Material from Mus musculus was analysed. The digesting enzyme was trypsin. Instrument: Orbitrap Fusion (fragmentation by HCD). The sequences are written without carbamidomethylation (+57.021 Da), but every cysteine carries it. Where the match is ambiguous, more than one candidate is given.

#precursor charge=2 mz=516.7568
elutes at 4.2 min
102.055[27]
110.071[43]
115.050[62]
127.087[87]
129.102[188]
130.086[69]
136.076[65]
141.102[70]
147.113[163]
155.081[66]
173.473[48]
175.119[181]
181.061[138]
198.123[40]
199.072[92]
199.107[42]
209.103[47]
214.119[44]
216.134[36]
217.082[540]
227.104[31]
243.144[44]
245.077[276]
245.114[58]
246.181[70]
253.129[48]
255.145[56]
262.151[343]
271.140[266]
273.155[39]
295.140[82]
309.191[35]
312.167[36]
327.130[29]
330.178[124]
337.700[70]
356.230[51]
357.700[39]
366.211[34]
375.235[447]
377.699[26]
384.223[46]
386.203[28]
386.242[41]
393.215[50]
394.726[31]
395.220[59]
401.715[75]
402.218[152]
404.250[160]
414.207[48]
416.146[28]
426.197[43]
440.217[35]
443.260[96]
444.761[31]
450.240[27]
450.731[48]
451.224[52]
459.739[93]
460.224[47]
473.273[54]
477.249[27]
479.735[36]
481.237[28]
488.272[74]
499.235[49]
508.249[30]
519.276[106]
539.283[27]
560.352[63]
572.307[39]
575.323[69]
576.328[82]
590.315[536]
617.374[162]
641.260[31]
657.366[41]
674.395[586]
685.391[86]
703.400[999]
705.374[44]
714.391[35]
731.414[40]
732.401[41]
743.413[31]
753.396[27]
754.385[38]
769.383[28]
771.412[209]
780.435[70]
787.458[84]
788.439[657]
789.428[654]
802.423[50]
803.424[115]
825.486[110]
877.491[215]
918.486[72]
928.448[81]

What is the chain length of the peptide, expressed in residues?
The peptide is 8 residues long.

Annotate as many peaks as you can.
789.428 -> y6, 674.395 -> y5, 771.412 -> y6-18, 175.119 -> y1, 617.374 -> y4, 443.260 -> int(SLK[+114.0429]), 459.739 -> y7^2+, 337.700 -> y5^2+, 395.220 -> y6^2+, 451.224 -> y7-17^2+, 450.731 -> y7-18^2+, 657.366 -> y5-17, 309.191 -> y4^2+, 508.249 -> parent-17^2+, 386.203 -> y6-18^2+, 416.146 -> b4, 102.055 -> Imm-E

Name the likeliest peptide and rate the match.
1) NEDGSLK[+114.0429]R: near certain

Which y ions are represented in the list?
y1, y4, y5, y6 and y7.

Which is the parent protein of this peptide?
TPR and ankyrin repeat-containing protein 1 (Trank1, Q8BV79), residues 1295 to 1302.

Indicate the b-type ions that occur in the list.
b4.